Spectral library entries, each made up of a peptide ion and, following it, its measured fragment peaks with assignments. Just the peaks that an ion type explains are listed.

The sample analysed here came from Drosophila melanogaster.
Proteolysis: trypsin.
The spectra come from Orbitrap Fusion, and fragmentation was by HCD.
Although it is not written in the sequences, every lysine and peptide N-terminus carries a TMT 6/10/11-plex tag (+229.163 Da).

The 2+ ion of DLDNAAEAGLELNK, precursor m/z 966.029
230.169 ... 1.000 (cleaved tag)
345.196 ... 0.400 (b1+)
376.274 ... 0.272 (y1+)
430.284 ... 0.093 (a2+)
458.279 ... 0.138 (b2+)
473.290 ... 0.048 (y2-NH3+)
490.317 ... 0.260 (y2+)
573.306 ... 0.577 (b3+)
603.401 ... 0.240 (y3+)
659.353 ... 0.058 (a4+)
687.349 ... 0.320 (b4+)
714.432 ... 0.024 (y4-H2O+)
730.390 ... 0.187 (a5+)
732.443 ... 0.155 (y4+)
758.386 ... 0.305 (b5+)
801.427 ... 0.058 (a6+)
829.423 ... 0.237 (b6+)
845.527 ... 0.067 (y5+)
902.548 ... 0.179 (y6+)
930.471 ... 0.061 (a7+)
957.018 ... 0.041 (parent-H2O++)
957.515 ... 0.104 (parent-NH3++)
958.465 ... 0.327 (b7+)
973.585 ... 0.195 (y7+)
1029.501 ... 0.187 (b8+)
1069.495 ... 0.022 (b9-NH3+)
1086.523 ... 0.192 (b9+)
1102.628 ... 0.094 (y8+)
1171.609 ... 0.038 (a10+)
1173.662 ... 0.100 (y9+)
1199.608 ... 0.081 (b10+)
1244.698 ... 0.052 (y10+)
1328.647 ... 0.113 (b11+)
1358.741 ... 0.077 (y11+)
1473.764 ... 0.036 (y12+)
1586.850 ... 0.023 (y13+)
Confidence: 99%

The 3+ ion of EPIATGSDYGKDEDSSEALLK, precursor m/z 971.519
183.149 ... 0.091 (internal PI-CO)
211.144 ... 0.061 (internal PI)
230.169 ... 1.000 (cleaved tag)
282.180 ... 0.046 (internal PIA)
331.217 ... 0.438 (a1+)
359.212 ... 0.829 (b1+)
376.274 ... 0.510 (y1+)
456.264 ... 0.133 (b2+)
489.358 ... 0.233 (y2+)
541.353 ... 0.095 (a3+)
569.348 ... 0.180 (b3+)
602.442 ... 0.113 (y3+)
612.390 ... 0.047 (a4+)
640.385 ... 0.163 (b4+)
673.479 ... 0.156 (y4+)
741.430 ... 0.074 (b5+)
789.430 ... 0.055 (b11++)
798.452 ... 0.050 (b6+)
802.522 ... 0.061 (y5+)
846.943 ... 0.150 (b12++)
875.484 ... 0.060 (y12++)
889.551 ... 0.083 (y6+)
957.014 ... 0.211 (y13++)
965.512 ... 0.050 (parent-H2O+++)
968.979 ... 0.274 (b14++)
976.585 ... 0.655 (y7+)
1000.512 ... 0.248 (b8+)
1014.527 ... 0.040 (y14++)
1074.587 ... 0.040 (y8-NH3+)
1086.553 ... 0.049 (y16++)
1091.610 ... 0.105 (y8+)
1120.533 ... 0.042 (b17++)
1137.075 ... 0.082 (y17++)
1156.046 ... 0.042 (b18++)
1172.595 ... 0.075 (y18++)
1212.590 ... 0.052 (b19++)
1220.655 ... 0.119 (y9+)
1277.662 ... 0.154 (y20++)
1335.682 ... 0.105 (y10+)
Confidence: 99%

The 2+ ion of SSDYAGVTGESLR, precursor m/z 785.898
136.076 ... 0.046 (imm. Y)
158.092 ... 0.117 (y1-NH3+)
159.076 ... 0.043 (internal TG)
173.128 ... 0.100 (internal VT-CO)
175.119 ... 0.547 (y1+)
201.123 ... 0.083 (internal VT)
230.170 ... 0.568 (cleaved tag)
256.092 ... 0.037 (internal GES-H2O)
271.176 ... 0.074 (y2-NH3+)
274.103 ... 0.045 (internal GES)
288.118 ... 0.061 (internal TGE)
288.202 ... 0.089 (y2+)
289.206 ... 0.133 (a1+)
317.201 ... 0.196 (b1+)
358.207 ... 0.093 (y3-NH3+)
375.150 ... 0.039 (internal TGES)
375.234 ... 0.326 (y3+)
404.233 ... 0.088 (b2+)
501.249 ... 0.037 (b3-H2O+)
518.257 ... 0.034 (y10-NH3++)
519.260 ... 1.000 (b3+)
544.271 ... 0.047 (y5-NH3+)
561.297 ... 0.090 (y5+)
645.319 ... 0.062 (y6-NH3+)
654.328 ... 0.075 (a4+)
662.345 ... 0.114 (y6+)
682.323 ... 0.279 (b4+)
725.365 ... 0.071 (a5+)
753.360 ... 0.289 (b5+)
761.413 ... 0.059 (y7+)
776.892 ... 0.158 (parent-H2O++)
801.407 ... 0.032 (y8-NH3+)
810.381 ... 0.759 (b6+)
818.435 ... 0.191 (y8+)
881.455 ... 0.185 (a7+)
889.472 ... 0.224 (y9+)
909.450 ... 0.365 (b7+)
992.487 ... 0.043 (b8-H2O+)
1010.497 ... 0.123 (b8+)
1052.534 ... 0.855 (y10+)
1067.517 ... 0.102 (b9+)
1167.561 ... 0.111 (y11+)
1196.560 ... 0.147 (b10+)
1254.592 ... 0.200 (y12+)
1265.583 ... 0.050 (b11-H2O+)
1283.591 ... 0.092 (b11+)
Confidence: 99%

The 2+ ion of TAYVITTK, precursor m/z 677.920
136.075 ... 0.064 (imm. Y)
230.170 ... 1.000 (cleaved tag)
235.107 ... 0.044 (internal AY)
303.222 ... 0.137 (a1+)
331.217 ... 0.309 (b1+)
374.259 ... 0.126 (a2+)
376.275 ... 0.408 (y1+)
384.243 ... 0.037 (b2-H2O+)
402.254 ... 0.447 (b2+)
477.322 ... 0.277 (y2+)
537.322 ... 0.164 (a3+)
565.317 ... 0.716 (b3+)
578.370 ... 0.500 (y3+)
636.390 ... 0.105 (a4+)
664.385 ... 0.643 (b4+)
668.914 ... 0.083 (parent-H2O++)
691.453 ... 0.462 (y4+)
749.475 ... 0.042 (a5+)
777.469 ... 0.357 (b5+)
790.522 ... 0.264 (y5+)
860.506 ... 0.046 (b6-H2O+)
878.517 ... 0.131 (b6+)
953.585 ... 0.172 (y6+)
979.563 ... 0.036 (b7+)
1024.621 ... 0.152 (y7+)
Confidence: 99%